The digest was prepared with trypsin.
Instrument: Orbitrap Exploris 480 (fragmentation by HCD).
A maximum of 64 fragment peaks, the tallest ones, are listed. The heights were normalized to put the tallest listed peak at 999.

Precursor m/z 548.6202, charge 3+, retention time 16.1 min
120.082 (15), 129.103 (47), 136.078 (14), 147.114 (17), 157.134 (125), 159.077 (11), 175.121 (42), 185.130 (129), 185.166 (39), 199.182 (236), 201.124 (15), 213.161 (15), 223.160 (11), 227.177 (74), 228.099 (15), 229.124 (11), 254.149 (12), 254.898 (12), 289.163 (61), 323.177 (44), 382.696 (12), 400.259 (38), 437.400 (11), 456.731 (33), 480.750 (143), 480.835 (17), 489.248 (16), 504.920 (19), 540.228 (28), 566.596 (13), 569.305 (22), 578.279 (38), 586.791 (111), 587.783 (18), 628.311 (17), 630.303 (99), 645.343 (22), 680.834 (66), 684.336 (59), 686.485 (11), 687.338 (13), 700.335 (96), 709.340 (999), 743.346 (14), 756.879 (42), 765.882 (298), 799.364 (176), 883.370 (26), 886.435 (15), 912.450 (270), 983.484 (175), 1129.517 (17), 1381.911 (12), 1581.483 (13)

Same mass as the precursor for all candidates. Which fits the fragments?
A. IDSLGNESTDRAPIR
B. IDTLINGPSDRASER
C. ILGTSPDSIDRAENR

Option C. The matched b and y ions number 3 for A, 2 for B and 12 for C.

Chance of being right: 99%
Ions assigned: [(175.121, "y1"), (289.163, "y2"), (489.248, "y4"), (645.343, "y5"), (323.177, "y5²⁺"), (480.750, "y8²⁺"), (586.791, "y10²⁺"), (630.303, "y11²⁺"), (680.834, "y12²⁺"), (709.340, "y13²⁺"), (765.882, "y14²⁺"), (227.177, "b2"), (628.311, "y5-NH3"), (743.346, "y6-NH3"), (578.279, "y10-NH3²⁺"), (700.335, "y13-H2O²⁺"), (756.879, "y14-H2O²⁺"), (569.305, "b11-H2O²⁺"), (199.182, "a2"), (159.077, "internal GT"), (201.124, "internal SI"), (684.336, "internal PDSIDR")]